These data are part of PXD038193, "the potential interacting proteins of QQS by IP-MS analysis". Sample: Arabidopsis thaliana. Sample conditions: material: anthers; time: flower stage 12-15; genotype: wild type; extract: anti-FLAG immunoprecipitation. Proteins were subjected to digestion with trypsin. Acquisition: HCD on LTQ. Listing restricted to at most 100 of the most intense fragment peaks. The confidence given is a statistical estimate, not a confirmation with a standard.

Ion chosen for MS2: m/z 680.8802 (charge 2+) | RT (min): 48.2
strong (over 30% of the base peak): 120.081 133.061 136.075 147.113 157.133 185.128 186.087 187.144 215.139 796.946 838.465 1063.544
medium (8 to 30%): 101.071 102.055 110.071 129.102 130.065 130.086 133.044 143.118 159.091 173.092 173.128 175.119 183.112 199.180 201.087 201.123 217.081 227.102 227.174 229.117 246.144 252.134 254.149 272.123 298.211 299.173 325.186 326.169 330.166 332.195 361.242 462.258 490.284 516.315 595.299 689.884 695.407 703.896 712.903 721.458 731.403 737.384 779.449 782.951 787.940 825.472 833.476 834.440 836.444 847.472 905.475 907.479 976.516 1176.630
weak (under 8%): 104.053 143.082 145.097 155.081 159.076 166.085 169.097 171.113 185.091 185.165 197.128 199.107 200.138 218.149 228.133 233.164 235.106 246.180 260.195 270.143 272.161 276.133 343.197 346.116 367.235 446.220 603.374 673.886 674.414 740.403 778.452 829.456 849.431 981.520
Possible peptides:
* AIISAAC[Carbamidomethyl]ALETLK [0.99]
Mods: carbamidomethylation on C7
Formula: C59H105N15O19S
Bond coverage: 11 of 12
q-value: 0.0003
Peptide ends: one end was not made by the enzyme
Interpreted peaks:
| m/z | ion |
|---|---|
| 102.055 | Imm-E |
| 129.102 | y1-H2O |
| 130.086 | y1-NH3 |
| 133.044 | Imm-C(cam) |
| 147.113 | y1 |
| 157.133 | a2 |
| 185.128 | b2 |
| 254.149 | internal ISA-H2O |
| 260.195 | y2 |
| 272.161 | internal ISA |
| 298.211 | b3 |
| 343.197 | internal ISAA |
| 361.242 | y3 |
| 367.235 | b4-H2O |
| 490.284 | y4 |
| 603.374 | y5 |
| 674.414 | y6 |
| 834.440 | y7 |
| 905.475 | y8 |
| 976.516 | y9 |
| 1063.544 | y10 |
| 1176.630 | y11 |